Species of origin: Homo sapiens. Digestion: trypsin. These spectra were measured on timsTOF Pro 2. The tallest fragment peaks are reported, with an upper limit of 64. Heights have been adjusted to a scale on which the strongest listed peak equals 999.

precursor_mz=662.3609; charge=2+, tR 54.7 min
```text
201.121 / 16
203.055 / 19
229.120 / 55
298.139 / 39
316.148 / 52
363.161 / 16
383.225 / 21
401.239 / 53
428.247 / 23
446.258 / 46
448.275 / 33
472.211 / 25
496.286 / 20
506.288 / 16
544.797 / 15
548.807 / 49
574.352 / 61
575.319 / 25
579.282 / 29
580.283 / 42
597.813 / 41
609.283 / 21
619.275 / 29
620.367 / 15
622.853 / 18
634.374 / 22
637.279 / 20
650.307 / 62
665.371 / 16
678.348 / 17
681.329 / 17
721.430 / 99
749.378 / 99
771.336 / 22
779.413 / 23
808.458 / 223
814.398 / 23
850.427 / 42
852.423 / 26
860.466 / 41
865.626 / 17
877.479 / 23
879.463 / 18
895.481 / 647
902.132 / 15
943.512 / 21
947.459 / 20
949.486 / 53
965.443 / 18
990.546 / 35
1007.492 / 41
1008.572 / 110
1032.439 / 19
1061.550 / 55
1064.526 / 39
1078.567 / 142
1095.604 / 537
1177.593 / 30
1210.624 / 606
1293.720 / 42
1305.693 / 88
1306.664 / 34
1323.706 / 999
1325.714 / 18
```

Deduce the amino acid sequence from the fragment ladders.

For the precursor at m/z 662.3609 in charge state 2+, the neutral mass is 1322.707 Da.

y ladder, read from the C-terminal end, beginning with water plus a proton (19.018):
y 446.258: +427.240 = an unread stretch
y 574.352: +128.094 = K
y 721.430: +147.078 = F
y 808.458: +87.028 = S
y 895.481: +87.023 = S
y 1008.572: +113.091 = L/I
y 1095.604: +87.032 = S
y 1210.624: +115.020 = D
The whole peptide (MH+) lies 113.09 above the last y ion, matching L/I

Stepping through the b ions from the N-terminus, beginning from a proton (1.007):
b2 229.120: +228.113 = a mass that would fit D + L/I, or E + V, or M + P
b3 316.148: +87.028 = S
b 1007.492: +691.344 = an unread stretch
b 1177.593: +170.101 = a mass that would fit A + V, or G + L/I
From the last b ion to the whole peptide (MH+, less water): 128.11 = K

Across the two ladders, b 1007.492 to the complement of y 446.258: 129.03 = E

Sequence with mass gaps: LDSLSSFKE[170.101 Da]K. L stands for leucine or isoleucine, which have the same mass.

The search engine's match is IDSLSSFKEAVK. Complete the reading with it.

170.101 Da is AV, whose residues add up to 170.106.
Its calculated mass is 1322.708 Da, and the precursor gives 1322.707.

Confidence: high, 99%
Ions assigned: a(2) 201.121, b(2) 229.120, b(3)-H2O 298.139, b(3) 316.148, y(4)-H2O 428.247, y(4) 446.258, y(9)-NH3^2+ 496.286, y(5) 574.352, y(6) 721.430, y(7) 808.458, b(8)-H2O 860.466, y(8)-H2O 877.479, y(8) 895.481, y(9)-H2O 990.546, b(9) 1007.492, y(9) 1008.572, y(10)-NH3 1078.567, y(10) 1095.604, b(11) 1177.593, y(11) 1210.624, prec 1323.706